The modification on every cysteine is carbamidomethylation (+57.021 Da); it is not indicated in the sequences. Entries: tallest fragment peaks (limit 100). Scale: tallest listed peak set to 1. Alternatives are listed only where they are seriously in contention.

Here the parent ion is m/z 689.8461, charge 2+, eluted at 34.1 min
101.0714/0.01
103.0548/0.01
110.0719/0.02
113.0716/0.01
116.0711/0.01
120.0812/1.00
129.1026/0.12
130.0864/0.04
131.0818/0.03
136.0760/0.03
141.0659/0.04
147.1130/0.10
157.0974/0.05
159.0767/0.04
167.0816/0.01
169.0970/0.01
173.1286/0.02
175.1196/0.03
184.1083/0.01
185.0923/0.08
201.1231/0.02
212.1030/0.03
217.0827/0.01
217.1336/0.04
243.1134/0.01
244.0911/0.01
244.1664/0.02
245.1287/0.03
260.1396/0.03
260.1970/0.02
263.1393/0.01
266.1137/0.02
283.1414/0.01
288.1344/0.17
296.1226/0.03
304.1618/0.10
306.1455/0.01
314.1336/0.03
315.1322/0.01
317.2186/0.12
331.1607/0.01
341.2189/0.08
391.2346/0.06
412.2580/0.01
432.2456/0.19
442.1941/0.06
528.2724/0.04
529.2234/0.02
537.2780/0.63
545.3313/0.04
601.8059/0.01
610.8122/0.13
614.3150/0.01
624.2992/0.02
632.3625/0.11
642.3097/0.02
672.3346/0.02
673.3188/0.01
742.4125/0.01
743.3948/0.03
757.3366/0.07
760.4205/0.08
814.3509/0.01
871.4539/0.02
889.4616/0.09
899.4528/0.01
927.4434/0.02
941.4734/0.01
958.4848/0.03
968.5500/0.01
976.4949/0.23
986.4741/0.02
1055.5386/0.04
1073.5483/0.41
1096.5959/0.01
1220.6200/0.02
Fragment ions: immonium F at 120.0812, y10++ at 537.2780, y10+ at 1073.5483, y9+ at 976.4949, y4+ at 432.2456, b3-H2O+ at 288.1344, y11++ at 610.8122, y1-H2O+ at 129.1026, y3+ at 317.2186, y6+ at 632.3625, y1+ at 147.1130, y8+ at 889.4616, internal-PS at 185.0923, y7+ at 760.4205, internal-PSEQ at 442.1941, internal-PS-CO at 157.0974, y10-H2O+ at 1055.5386, y10-H2O++ at 528.2724, y5+ at 545.3313, y1-NH3+ at 130.0864, b2+ at 159.0767, internal-FP-CO at 217.1336, b2-H2O+ at 141.0659, y9-H2O+ at 958.4848, internal-PSE at 314.1336, internal-PSE-H2O at 296.1226, y7-NH3+ at 743.3948, internal-FP at 245.1287, a2+ at 131.0818, y2+ at 260.1970, internal-SL-CO at 173.1286, y8-H2O+ at 871.4539, internal-PSEQSL at 642.3097, y11+ at 1220.6200, internal-SL at 201.1231, internal-PSEQS at 529.2234, internal-PS-H2O at 167.0816, immonium Q at 101.0714, b3+ at 306.1455, y7-H2O+ at 742.4125, y11-H2O++ at 601.8059, internal-SE at 217.0827, internal-PSE isotope at 315.1322
First choice: GTFPSEQSLN(deam)GLK - near certain, 99%
Molecular formula: C60H95N15O22
Calculated mass: 1377.6776 Da
Mass error: +0.0 ppm
Intensity explained: 85%
From protein: Phosphoglucosamine mutase (glmM, Q7MYY3)
Residues: 164-176
Protein's organism: Photorhabdus laumondii
Observed mass: 1377.678 Da
Order taken from the database: G1-T2

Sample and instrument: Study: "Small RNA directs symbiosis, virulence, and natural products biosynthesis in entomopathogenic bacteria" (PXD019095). The specimen is from Photorhabdus laumondii. The study examines how the Hfq-dependent small RNA ArcZ controls specialized metabolite production in entomopathogenic bacteria by base-pairing with the mRNA of the repressor HexA. Label-free proteomics of bacterial cell pellets was used alongside transcriptomics to describe the regulon. Protease: trypsin. The experiment used Q Exactive as its mass spectrometer.